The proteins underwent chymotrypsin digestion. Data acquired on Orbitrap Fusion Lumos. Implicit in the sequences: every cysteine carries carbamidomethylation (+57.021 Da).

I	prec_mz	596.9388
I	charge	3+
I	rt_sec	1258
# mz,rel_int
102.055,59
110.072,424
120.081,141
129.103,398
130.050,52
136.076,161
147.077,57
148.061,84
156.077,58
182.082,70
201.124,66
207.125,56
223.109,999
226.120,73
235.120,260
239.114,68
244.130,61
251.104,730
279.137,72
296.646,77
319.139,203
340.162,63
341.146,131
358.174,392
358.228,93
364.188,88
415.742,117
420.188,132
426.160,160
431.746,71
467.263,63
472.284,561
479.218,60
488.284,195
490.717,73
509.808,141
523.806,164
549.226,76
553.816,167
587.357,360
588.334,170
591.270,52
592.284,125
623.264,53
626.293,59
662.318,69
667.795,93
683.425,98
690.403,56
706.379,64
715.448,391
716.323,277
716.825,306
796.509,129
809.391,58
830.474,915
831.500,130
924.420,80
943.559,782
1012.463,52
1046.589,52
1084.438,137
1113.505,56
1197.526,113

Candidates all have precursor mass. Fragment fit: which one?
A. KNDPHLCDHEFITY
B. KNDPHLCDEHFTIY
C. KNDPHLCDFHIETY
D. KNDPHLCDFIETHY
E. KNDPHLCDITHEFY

D, which is KNDPHLCDFIETHY.

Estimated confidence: secure, 99%
Peak annotations:
imm E: 102.055
imm H: 110.072
imm F: 120.081
imm Y: 136.076
y1: 182.082
b2-NH3: 226.120
b5++: 296.646
y2: 319.139
b3-H2O: 340.162
b3-NH3: 341.146
b3: 358.174
y3: 420.188
b8++: 490.717
y4: 549.226
parent-NH3+++: 591.270
b5: 592.284
internal PHLCD: 623.264
y5: 662.318
y10++: 667.795
y11++: 716.323
y11++ M+1: 716.825
y6: 809.391
y7: 924.420
y8: 1084.438
y9: 1197.526